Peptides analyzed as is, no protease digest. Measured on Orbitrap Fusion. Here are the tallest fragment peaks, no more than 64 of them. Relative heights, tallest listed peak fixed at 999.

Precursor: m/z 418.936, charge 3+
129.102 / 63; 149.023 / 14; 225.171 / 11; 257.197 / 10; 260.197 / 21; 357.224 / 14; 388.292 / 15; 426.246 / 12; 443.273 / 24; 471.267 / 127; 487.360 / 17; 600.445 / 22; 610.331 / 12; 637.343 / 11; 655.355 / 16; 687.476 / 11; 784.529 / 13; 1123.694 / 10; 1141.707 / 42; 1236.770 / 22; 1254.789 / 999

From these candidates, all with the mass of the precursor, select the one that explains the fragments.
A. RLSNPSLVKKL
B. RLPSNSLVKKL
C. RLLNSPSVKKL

Selected: A, RLSNPSLVKKL.

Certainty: high, 99%
Identified fragments:
* 260.20 = y2
* 388.29 = y3
* 487.36 = y4
* 600.45 = y5
* 687.48 = y6
* 784.53 = y7
* 357.22 = b3
* 471.27 = b4
* 655.36 = b6
* 1123.69 = b10
* 637.34 = b6-H2O
* 443.27 = a4
* 1254.79 = prec